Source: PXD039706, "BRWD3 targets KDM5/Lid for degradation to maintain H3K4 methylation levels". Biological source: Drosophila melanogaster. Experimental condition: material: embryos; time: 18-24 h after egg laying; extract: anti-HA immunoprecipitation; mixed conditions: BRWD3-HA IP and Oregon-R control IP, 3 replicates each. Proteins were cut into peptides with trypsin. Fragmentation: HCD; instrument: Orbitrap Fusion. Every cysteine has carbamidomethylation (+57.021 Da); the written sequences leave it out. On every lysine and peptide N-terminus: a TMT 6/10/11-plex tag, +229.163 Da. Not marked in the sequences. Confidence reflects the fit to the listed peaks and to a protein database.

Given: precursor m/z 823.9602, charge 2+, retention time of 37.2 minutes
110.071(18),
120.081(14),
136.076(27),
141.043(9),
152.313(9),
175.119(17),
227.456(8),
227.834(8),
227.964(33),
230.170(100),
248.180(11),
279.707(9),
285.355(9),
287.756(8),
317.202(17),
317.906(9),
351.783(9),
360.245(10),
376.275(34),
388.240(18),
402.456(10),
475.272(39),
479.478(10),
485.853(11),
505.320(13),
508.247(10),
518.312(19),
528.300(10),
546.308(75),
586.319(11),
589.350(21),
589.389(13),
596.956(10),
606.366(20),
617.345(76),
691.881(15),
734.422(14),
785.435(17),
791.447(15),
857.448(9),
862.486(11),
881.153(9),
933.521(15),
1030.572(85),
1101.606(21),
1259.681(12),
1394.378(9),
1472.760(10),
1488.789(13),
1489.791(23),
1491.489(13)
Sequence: SASAAPAAGGATEK, confident
Chemical formula: C64[13C]8H121N17[15N]2O24
Calculated monoisotopic mass: 1645.9041 Da
Cleavages seen: 12 of 13
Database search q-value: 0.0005
Organism: Drosophila melanogaster
Measured neutral mass: 1645.906 Da
Termini: one end was not made by the enzyme
Ions assigned:
* 230.170 = tag ion
* 317.202 = b1
* 360.245 = a2
* 376.275 = y1
* 388.240 = b2
* 475.272 = b3
* 505.320 = y2
* 518.312 = a4
* 528.300 = b4-H2O
* 546.308 = b4
* 589.350 = a5
* 606.366 = y3
* 617.345 = b5
* 734.422 = y5
* 785.435 = b7
* 791.447 = y6
* 862.486 = y7
* 933.521 = y8
* 1030.572 = y9
* 1101.606 = y10
* 1259.681 = y12